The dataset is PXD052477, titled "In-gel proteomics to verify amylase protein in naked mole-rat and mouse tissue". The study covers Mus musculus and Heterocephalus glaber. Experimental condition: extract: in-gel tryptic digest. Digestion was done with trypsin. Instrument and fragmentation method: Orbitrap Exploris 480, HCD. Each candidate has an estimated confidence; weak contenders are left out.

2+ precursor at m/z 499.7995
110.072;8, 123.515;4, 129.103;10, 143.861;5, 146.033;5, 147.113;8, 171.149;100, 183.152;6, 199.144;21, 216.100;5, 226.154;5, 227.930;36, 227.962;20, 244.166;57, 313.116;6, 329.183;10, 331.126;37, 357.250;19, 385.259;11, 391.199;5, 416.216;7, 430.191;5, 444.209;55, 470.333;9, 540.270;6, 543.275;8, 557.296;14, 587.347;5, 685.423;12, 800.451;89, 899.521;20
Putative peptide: VVDSQILPK
Est. probability: 99%
Not ruled out: none
Modifications: none
Mass error: +3.7 ppm
Explained intensity: 77%
Backbone bonds with an ion: 7 of 8
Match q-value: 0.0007
Assigned peaks: {"171.149": "a2", "800.451": "y7", "244.166": "y2", "444.209": "int(DSQI)", "331.126": "int(DSQ)", "199.144": "b2", "899.521": "y8", "357.250": "y3", "685.423": "y6", "329.183": "int(SQI)", "129.103": "y1-H2O", "470.333": "y4", "147.113": "y1", "313.116": "int(DSQ-H2O)", "430.191": "int(VDSQ)", "226.154": "y2-H2O", "216.100": "int(SQ)"}